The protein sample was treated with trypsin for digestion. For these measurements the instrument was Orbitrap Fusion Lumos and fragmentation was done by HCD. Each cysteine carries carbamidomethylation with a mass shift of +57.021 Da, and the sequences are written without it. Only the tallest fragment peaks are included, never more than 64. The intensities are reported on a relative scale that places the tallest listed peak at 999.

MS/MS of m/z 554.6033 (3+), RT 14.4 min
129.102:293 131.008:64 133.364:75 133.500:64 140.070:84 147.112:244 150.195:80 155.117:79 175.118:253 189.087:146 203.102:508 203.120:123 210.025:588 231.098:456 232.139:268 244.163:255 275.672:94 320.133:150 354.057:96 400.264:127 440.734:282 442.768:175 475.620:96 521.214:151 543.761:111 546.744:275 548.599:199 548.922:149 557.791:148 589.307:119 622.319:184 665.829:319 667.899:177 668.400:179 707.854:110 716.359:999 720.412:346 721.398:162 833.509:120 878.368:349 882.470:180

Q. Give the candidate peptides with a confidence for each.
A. TETSEDDLGDKAPKR
Estimated probability: 99%

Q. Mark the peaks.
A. y1 +R at 175.118 | y3 +PK at 400.264 | y8^2 at 442.768 | y10^2 +DD at 557.791 | y11^2 +E at 622.319 | y12^2 +S at 665.829 | y13^2 +T at 716.359 | b2 +TE at 231.098 | y13-17^2 at 707.854 | a2 at 203.102 | precursor-18^3 at 548.599 | precursor-17^3 at 548.922 | internal-TS at 189.087

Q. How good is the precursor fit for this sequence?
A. m/z calculated: 554.6041. Resulting error: -1.4 ppm.